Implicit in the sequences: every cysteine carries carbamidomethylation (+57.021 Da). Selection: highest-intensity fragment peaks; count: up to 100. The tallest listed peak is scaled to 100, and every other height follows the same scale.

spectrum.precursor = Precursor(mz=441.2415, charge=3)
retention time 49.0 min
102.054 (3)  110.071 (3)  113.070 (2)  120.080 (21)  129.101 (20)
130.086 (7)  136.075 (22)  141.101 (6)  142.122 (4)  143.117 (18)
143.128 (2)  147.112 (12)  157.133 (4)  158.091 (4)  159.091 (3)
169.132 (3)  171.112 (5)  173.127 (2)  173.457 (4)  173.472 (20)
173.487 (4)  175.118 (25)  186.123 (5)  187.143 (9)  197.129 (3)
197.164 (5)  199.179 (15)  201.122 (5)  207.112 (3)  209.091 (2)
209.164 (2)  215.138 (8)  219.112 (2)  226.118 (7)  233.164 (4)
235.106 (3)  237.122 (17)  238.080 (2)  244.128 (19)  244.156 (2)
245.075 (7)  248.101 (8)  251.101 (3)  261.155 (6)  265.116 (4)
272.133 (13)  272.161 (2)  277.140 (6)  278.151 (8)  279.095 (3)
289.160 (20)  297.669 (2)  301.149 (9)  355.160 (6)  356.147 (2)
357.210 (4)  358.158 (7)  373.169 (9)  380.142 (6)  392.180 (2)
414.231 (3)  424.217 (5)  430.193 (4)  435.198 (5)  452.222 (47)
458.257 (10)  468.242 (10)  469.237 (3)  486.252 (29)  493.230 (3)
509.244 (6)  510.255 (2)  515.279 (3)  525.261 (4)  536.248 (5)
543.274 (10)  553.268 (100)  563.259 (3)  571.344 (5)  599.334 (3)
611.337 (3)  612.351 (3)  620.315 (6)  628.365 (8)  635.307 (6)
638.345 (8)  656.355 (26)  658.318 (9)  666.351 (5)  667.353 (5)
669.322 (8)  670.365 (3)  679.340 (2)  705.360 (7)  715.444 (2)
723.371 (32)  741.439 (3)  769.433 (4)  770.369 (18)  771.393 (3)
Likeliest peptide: KDELIGITYNR, confident
Mods: none
Calculated mass: 1320.7038 Da
Intensity explained: 60%
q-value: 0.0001
Species: Labeo rohita
Order not shown by the fragments: K1-D2
Assignments: {"102.054": "immonium E", "136.075": "immonium Y", "143.117": "internal IG-CO", "158.091": "y(1)-NH3+", "171.112": "internal IG", "175.118": "y(1)+", "187.143": "internal IT-CO", "197.129": "internal IT-H2O", "215.138": "internal IT", "226.118": "b(2)-H2O+", "237.122": "internal TY-CO", "244.128": "b(2)+", "245.075": "internal DE", "265.116": "internal TY", "272.133": "y(2)-NH3+", "272.161": "internal GIT", "277.140": "y(4)++", "289.160": "y(2)+", "355.160": "b(3)-H2O+", "358.158": "internal DEL", "373.169": "b(3)+", "435.198": "y(3)-NH3+", "452.222": "y(3)+", "458.257": "a(4)+", "468.242": "b(4)-H2O+", "486.252": "b(4)+", "553.268": "y(4)+", "571.344": "a(5)+", "599.334": "b(5)+", "628.365": "a(6)+", "638.345": "b(6)-H2O+", "656.355": "b(6)+", "666.351": "y(5)+", "705.360": "y(6)-H2O+", "723.371": "y(6)+", "769.433": "b(7)+"}

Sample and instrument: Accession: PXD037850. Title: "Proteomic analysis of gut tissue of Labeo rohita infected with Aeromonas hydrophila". Sample species: Labeo rohita. Sample details: material: intestine tissue; treatment: vehicle (PBS injection); time: 48 hours post infection. The digesting enzyme was trypsin. These are HCD spectra acquired on Orbitrap Fusion.